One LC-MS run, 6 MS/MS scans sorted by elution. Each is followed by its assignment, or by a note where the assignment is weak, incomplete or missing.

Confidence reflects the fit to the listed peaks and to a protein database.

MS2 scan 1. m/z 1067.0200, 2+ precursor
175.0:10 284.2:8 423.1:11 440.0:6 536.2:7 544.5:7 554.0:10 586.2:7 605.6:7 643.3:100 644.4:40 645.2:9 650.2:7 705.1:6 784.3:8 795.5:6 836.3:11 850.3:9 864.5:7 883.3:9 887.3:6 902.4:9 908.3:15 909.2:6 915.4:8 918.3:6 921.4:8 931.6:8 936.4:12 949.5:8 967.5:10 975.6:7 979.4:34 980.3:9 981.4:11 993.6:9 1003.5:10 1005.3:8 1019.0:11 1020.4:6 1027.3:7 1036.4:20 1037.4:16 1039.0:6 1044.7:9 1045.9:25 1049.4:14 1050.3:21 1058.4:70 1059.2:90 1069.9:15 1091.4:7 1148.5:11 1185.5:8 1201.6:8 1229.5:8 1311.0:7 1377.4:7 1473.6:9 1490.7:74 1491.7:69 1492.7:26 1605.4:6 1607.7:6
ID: none found
Measured neutral mass: 2132.025 Da

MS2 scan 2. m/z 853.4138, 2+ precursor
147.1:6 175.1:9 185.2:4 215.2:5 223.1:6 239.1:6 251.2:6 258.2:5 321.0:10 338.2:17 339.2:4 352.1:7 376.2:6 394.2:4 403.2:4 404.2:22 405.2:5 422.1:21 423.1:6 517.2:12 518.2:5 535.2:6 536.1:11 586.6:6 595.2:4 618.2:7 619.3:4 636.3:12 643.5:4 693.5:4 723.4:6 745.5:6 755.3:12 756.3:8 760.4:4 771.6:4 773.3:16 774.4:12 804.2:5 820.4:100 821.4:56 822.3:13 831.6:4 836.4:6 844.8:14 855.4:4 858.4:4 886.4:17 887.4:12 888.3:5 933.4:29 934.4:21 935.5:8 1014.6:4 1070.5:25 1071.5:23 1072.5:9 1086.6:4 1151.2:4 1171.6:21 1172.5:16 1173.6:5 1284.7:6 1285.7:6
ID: [+27.9949]-EYTLTHLPQGAEYR
Conf.: 0.85
Mods: formylation on the N-terminus | Formula: C76H112N20O25 | Monoisotopic mass: 1704.8107 Da | Mass error: +1.3 ppm | Protein match: Titin (TTN, Q8WZ42) | Residues: 31018-31031 | Organism: Homo sapiens | Measured neutral mass: 1704.813 Da
Ions assigned: 175.1 is y1, 321.0 is b2, 338.2 is y2, 394.2 is a3, 404.2 is b3-H2O, 422.1 is b3, 423.1 is b3 iso1, 517.2 is b4-H2O, 535.2 is b4, 536.1 is y9^2+, 595.2 is y5, 618.2 is b5-H2O, 636.3 is b5, 693.5 is y12^2+, 723.4 is y6, 745.5 is a6, 755.3 is b6-H2O, 773.3 is b6, 820.4 is y7, 821.4 is y7 iso1, 858.4 is a7, 886.4 is b7, 887.4 is b7 iso1, 933.4 is y8, 934.4 is y8 iso1, 1070.5 is y9, 1171.6 is y10, 1172.5 is y10 iso1, 1284.7 is y11, 1285.7 is y11 iso1

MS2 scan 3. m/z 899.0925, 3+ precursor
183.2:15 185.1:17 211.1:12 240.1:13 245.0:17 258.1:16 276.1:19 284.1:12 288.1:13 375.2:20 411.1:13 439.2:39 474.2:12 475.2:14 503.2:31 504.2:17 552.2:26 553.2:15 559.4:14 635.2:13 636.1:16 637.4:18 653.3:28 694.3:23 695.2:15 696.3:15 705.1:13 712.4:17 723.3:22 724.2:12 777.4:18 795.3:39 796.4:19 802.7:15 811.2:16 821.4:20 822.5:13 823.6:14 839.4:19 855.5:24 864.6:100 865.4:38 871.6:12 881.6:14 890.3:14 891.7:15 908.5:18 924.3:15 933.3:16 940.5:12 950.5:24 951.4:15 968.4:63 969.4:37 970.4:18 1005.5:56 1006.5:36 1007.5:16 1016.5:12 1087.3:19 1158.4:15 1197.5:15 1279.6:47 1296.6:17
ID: DSVHLTWEPPD[-18.0106]DDGGSPLTGYVVEK
Conf.: 0.25
Competing matches: DSVHLTWEPPDD[-18.0106]DGGSPLTGYVVEK (prob. 0.25); DSVHLTWEPPDDD[-18.0106]GGSPLTGYVVEK (prob. 0.25); DSVHLTWEPPDDDGGS[-18.0106]PLTGYVVEK (prob. 0.15)
Protein match: Titin (TTN, Q8WZ42) | Residues: 14429-14453 | Organism: Homo sapiens | Measured neutral mass: 2694.256 Da
Ions assigned, assuming the first: 185.1 is b2-H2O, 258.1 is y2-H2O, 276.1 is y2, 284.1 is b3-H2O, 375.2 is y3, 439.2 is b4, 474.2 is y4, 503.2 is y9^2+, 552.2 is b5, 635.2 is b6-H2O, 637.4 is y5, 653.3 is b6, 694.3 is y6, 777.4 is y7-H2O, 795.3 is y7, 796.4 is y7 iso1, 802.7 is b15^2+, 821.4 is b7-H2O, 822.5 is b7-H2O iso1, 839.4 is b7, 864.6 is y17^2+, 908.5 is y8, 940.5 is a8, 968.4 is b8, 969.4 is b8 iso1, 1005.5 is y9, 1006.5 is y9 iso1, 1197.5 is y22^2+

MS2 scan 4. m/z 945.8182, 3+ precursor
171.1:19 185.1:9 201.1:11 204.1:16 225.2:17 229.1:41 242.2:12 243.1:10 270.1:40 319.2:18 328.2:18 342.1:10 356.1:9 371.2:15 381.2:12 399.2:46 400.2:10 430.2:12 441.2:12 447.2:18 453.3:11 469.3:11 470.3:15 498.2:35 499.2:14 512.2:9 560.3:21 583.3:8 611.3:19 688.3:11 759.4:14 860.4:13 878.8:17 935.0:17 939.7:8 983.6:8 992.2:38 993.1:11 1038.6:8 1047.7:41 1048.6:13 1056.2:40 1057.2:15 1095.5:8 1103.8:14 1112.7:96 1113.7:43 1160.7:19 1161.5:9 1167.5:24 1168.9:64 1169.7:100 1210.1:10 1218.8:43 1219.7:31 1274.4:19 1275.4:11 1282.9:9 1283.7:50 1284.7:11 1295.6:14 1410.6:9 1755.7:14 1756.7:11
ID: GLVEVIIQNLSEEDKGSYTAQLQDGK isolated at M+1
Conf.: 0.80
Measured neutral mass: 2834.433 Da (M+1 peak)
Ions assigned: 171.1 is b2, 204.1 is y2, 242.2 is a3, 270.1 is b3, 319.2 is y3, 371.2 is a4, 381.2 is b4-H2O, 399.2 is b4, 400.2 is b4 iso1, 447.2 is y4, 470.3 is a5, 498.2 is b5, 499.2 is b5 iso1, 512.2 is y9^2+, 560.3 is y5, 611.3 is b6, 688.3 is y6, 759.4 is y7, 860.4 is y8, 878.8 is y16^2+, 935.0 is y17^2+, 939.7 is parent-H2O^3+, 992.2 is y18^2+, 1038.6 is b19^2+, 1056.2 is y19^2+, 1112.7 is y20^2+, 1167.5 is y11, 1168.9 is y21^2+, 1210.1 is y22-NH3^2+ or y22-H2O^2+, 1218.8 is y22^2+, 1295.6 is y12, 1410.6 is y13, 1755.7 is y16, 1756.7 is y16 iso1

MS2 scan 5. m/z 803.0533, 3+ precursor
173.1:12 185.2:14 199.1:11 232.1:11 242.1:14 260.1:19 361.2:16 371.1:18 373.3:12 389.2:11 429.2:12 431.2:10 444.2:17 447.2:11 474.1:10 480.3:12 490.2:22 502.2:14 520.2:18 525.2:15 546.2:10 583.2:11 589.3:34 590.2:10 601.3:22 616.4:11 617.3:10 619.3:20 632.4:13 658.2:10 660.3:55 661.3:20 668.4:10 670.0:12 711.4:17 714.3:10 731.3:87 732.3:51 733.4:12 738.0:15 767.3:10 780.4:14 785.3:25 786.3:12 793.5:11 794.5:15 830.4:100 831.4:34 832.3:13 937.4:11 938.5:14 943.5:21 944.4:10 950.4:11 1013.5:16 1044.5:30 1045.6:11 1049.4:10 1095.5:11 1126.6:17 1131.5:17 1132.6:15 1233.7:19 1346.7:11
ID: TASEMVLAD[-18.0106]DNFSTIVAAVEEGR
Conf.: 0.40
Competing matches: TASEMVLADD[-18.0106]NFSTIVAAVEEGR (prob. 0.40)
Measured neutral mass: 2406.138 Da
Ions assigned, assuming the first: 173.1 is b2, 232.1 is y2, 242.1 is b3-H2O, 260.1 is b3, 361.2 is y3, 371.1 is b4-H2O, 389.2 is b4, 490.2 is y4, 502.2 is b5-H2O, 520.2 is b5, 589.3 is y5, 590.2 is y5 iso1, 601.3 is b6-H2O, 619.3 is b6, 660.3 is y6, 661.3 is y6 iso1, 714.3 is b7-H2O or y7-NH3, 731.3 is y7, 780.4 is b15-H2O^2+, 785.3 is b8-H2O, 786.3 is b8-H2O iso1, 830.4 is y8, 831.4 is y8 iso1, 943.5 is y9, 950.4 is b19-H2O^2+, 1044.5 is y10, 1045.6 is y10 iso1, 1131.5 is y11, 1132.6 is y11 iso1

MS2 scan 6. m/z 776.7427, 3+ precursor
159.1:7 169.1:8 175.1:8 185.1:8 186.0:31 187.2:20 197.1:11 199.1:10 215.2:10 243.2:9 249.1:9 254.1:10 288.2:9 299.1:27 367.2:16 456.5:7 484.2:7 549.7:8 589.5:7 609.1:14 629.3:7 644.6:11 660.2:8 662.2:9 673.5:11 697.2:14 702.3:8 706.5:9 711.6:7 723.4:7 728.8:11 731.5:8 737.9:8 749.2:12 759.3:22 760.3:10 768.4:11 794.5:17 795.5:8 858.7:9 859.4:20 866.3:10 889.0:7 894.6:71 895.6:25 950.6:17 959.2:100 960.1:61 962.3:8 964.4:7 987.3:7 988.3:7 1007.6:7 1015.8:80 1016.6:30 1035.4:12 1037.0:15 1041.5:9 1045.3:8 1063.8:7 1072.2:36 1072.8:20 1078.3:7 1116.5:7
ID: ANLLQ[+0.9840]AEIEELRATLEQTER
Conf.: 0.85
Mods: deamidation on Q5 | Formula: C98H166N28O37 | Monoisotopic mass: 2327.1969 Da | Mass error: +4.0 ppm | Measured neutral mass: 2327.206 Da
Ions assigned: 169.1 is b2-NH3, 175.1 is y1, 186.0 is b2, 299.1 is b3, 609.1 is y10^2+, 662.2 is y5, 673.5 is y11^2+, 723.4 is b7-H2O, 737.9 is y12^2+, 768.4 is b14-H2O^2+, 794.5 is y13^2+, 894.6 is y15^2+, 959.2 is y16^2+, 1015.8 is y17^2+, 1072.2 is y18^2+

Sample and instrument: Material from Homo sapiens was analysed. The protease here was trypsin. Spectra from Orbitrap Fusion Lumos, fragmentation method HCD. MS2 resolution: low (0.5 m/z tolerance).